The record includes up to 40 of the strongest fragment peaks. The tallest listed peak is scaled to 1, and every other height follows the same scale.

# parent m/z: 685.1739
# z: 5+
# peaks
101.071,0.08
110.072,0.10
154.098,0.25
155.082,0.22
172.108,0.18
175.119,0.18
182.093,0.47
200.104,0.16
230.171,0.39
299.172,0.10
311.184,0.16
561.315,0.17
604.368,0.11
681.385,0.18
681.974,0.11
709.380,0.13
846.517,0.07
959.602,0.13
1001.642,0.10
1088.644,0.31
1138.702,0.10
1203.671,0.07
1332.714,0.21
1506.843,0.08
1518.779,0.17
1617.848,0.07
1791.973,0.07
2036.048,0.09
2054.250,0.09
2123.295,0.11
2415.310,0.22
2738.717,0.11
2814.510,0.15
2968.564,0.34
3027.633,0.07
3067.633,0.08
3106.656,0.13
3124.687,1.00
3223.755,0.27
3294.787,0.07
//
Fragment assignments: 175.119 is y1 +R; 846.517 is y4 +WK[TMT6plex]Q; 959.602 is y5 +I; 1088.644 is y6 +E; 1203.671 is y7 +D; 1332.714 is y8 +E; 1518.779 is y10 +AD; 1617.848 is y11 +V; 2415.310 is y16; 200.104 is b2 +QA; 299.172 is b3 +V; 3106.656 is y23-NH3; 182.093 is b2-H2O; 101.071 is a1; 172.108 is a2; 311.184 is internal PGR; 230.171 is tag ion
Peptide call: QAVPGRPGPFPSK[TMT6plex]QQVADEDEIWK[TMT6plex]QR, strong
Elemental formula: C147[13C]8H243N41[15N]2O44 | Calculated mass: 3420.8308 Da | Error: +0.7 ppm | Intensity explained: 43% | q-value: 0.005 | Source protein: Protein PRRC2C (PRRC2C, Q9Y520) | Residues whose order the peaks leave open: Q1-A2, P4-F10, P11-Q15, A17-D18, W23-Q25

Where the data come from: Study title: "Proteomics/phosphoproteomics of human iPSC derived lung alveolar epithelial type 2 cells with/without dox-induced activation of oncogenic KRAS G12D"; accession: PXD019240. The sample was sourced from Homo sapiens. Enzyme: trypsin. Acquisition was done on Q Exactive HF-X. Fragments with a clear isotope pattern were recalculated as singly charged ions.